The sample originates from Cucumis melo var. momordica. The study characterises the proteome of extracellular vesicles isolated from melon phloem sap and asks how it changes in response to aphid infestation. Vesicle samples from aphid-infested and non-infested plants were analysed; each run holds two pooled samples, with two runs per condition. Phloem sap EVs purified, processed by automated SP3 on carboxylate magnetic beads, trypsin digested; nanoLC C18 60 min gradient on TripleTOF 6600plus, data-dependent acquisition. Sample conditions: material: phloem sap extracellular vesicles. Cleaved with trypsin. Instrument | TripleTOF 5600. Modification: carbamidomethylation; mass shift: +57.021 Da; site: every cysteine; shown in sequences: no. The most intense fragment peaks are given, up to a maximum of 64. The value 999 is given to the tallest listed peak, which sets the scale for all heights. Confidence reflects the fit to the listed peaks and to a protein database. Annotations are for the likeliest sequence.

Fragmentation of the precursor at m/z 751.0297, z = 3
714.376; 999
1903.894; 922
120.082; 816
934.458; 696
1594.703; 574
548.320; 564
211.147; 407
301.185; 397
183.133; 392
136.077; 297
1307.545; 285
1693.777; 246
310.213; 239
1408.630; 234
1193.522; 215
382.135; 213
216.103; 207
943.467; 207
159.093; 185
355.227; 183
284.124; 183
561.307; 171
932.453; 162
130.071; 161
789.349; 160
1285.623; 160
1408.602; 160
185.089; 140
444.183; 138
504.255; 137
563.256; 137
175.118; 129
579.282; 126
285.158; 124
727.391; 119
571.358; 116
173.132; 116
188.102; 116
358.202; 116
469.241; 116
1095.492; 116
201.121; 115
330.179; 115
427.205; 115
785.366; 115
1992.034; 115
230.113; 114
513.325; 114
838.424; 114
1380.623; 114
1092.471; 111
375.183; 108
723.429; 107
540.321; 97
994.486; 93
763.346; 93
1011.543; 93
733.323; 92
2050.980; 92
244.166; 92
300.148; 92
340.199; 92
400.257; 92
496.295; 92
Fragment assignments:
120.082,Imm-F
136.077,Imm-Y
159.093,Imm-W
175.118,y1
201.121,b2
310.213,internal PLV
330.179,b3-H2O
496.295,internal PLVW
540.321,b5-H2O
548.320,y4
789.349,y12-NH3²⁺
932.453,y7
1092.471,y8
1193.522,y9
1307.545,y10
1408.602,y11
1594.703,y12
1693.777,y13
1903.894,y15
2050.980,y16
First choice: VTFPLVWTNTCCSHPLYR (secure, 99%)
Formula: C102H151N27O27S2; Mass error: -1.8 ppm; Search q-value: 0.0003; Measured neutral mass: 2250.067 Da; Residues whose order the peaks leave open: V1-T2, P4-L5, C12-H14, P15-Y17